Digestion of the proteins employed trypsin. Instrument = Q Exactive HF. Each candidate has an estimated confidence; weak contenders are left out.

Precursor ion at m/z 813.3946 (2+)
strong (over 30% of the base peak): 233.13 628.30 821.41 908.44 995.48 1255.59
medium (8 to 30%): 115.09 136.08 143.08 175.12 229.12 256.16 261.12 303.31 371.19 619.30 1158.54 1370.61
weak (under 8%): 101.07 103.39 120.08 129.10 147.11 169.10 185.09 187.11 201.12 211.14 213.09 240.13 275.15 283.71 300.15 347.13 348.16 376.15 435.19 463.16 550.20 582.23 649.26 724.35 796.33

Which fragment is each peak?
175.12  y1 +R
724.35  y6
821.41  y7 +P
908.44  y8 +S
995.48  y9 +S
1158.54  y10 +Y
1255.59  y11 +P
628.30  y11^2
1370.61  y12 +D
143.08  b2 +AA
256.16  b3 +L
371.19  b4 +D
619.30  y11-H2O^2
115.09  a2
185.09  internal-SP
201.12  internal-LD-CO
213.09  internal-DP
229.12  internal-LD
233.13  internal-PY-CO
261.12  internal-PY
300.15  internal-ALD
348.16  internal-PYS
376.15  internal-DPY
435.19  internal-PYSS
136.08  imm Y

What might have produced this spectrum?
AALDPYSSPTGEVYR
Probability correct: 0.99

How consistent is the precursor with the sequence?
The calculated m/z equals 813.3939; accordingly, the error equals +0.8 ppm.